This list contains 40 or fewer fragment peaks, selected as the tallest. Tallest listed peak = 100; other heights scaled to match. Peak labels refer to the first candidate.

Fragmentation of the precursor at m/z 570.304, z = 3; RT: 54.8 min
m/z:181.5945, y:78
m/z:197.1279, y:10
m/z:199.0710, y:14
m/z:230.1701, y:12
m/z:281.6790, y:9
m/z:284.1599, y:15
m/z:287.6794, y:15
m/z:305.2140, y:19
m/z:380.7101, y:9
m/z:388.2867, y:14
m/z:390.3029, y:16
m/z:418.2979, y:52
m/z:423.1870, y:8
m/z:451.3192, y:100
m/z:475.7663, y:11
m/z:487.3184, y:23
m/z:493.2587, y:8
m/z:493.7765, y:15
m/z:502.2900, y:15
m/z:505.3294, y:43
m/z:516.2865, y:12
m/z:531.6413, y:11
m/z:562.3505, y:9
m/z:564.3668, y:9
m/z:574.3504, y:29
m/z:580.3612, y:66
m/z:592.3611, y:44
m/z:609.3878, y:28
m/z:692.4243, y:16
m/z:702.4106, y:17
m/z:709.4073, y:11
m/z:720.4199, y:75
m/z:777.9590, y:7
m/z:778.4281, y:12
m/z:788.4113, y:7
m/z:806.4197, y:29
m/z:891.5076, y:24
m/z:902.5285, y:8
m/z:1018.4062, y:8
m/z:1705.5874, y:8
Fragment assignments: y1+ at 451.3192, y2+ at 580.3612, y3+ at 709.4073, b1+ at 418.2979, b2+ at 505.3294, b3+ at 592.3611, b4+ at 720.4199, y2-H2O+ at 562.3505, y2-H2O++ at 281.6790, y4-H3PO4+ at 778.4281, y5-H3PO4+ at 891.5076, b2-H2O+ at 487.3184, b3-H2O+ at 574.3504, b4-H2O+ at 702.4106, b6-H3PO4+ at 902.5285, a1+ at 390.3029, a3+ at 564.3668, a4+ at 692.4243, cleaved tag at 305.2140
Rank 1: (+304.21)-LSSQLS(+79.97)EEK(+304.21)
Probability: 99%
Modifications: a TMTpro tag on the N-terminus, phosphorylation on S6 and a TMTpro tag on K9 | Chemical formula: C58[13C]14H124N13[15N]4O27P | Theoretical neutral mass: 1707.8941 Da | Intensity explained: 64% | Bond coverage: 7 of 8 | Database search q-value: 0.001 | Taxon: Mus musculus | Precursor neutral mass: 1707.890 Da

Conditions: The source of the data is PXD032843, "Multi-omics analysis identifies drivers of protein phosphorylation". Source species: Mus musculus. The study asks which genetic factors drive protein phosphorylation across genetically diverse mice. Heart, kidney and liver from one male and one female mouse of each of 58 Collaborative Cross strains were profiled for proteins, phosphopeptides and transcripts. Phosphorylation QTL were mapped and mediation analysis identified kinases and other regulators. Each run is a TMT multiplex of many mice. Sample details: strain: Collaborative Cross strains (mixed in multiplex); material: heart; treatment: fasted 6 hours; extract: Fe-NTA phosphopeptide enrichment; multiplexed samples: male and female mice of 58 Collaborative Cross strains plus pooled reference. The proteins were cleaved with trypsin. Fragmentation method: HCD.